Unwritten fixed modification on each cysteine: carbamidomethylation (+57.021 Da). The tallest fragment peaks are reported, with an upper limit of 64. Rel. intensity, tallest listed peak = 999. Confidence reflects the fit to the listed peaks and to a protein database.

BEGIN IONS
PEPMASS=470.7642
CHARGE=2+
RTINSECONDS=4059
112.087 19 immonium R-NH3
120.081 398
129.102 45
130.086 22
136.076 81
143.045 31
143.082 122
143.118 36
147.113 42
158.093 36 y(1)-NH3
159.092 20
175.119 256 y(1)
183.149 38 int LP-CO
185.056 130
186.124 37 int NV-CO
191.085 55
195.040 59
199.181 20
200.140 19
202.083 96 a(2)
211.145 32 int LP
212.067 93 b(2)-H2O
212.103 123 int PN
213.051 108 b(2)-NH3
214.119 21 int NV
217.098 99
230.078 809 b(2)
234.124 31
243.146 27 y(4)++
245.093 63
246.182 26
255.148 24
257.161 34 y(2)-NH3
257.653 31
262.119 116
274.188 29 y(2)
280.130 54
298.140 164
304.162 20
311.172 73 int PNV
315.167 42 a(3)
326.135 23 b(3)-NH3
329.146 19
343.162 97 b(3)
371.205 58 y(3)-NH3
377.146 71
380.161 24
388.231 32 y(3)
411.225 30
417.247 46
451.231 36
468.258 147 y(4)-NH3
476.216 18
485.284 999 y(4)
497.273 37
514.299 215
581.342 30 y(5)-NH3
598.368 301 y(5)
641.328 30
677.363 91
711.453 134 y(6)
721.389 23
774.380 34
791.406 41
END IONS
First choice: DNLLPNVR, 99%
Elemental formula: C40H69N13O13; Precursor error: +0.1 ppm; Share of listed intensity explained: 60%; Backbone bonds with an ion: 6 of 7; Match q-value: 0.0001; From protein: Adenosylmethionine-8-amino-7-oxononanoate aminotransferase (bioA, D5RA44); Protein positions: 386-393; Residues the ladder does not order: D1-N2

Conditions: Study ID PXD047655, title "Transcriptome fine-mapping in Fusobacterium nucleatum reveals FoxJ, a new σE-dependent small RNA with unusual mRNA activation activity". This sample is of Fusobacterium nucleatum subsp. nucleatum ATCC 23726 origin. Experimental condition: strain: ATCC 23726; material: cells; genome: NZ_CP028109.1. Proteins were cut into peptides with trypsin. Spectra from Orbitrap Fusion, fragmentation method HCD.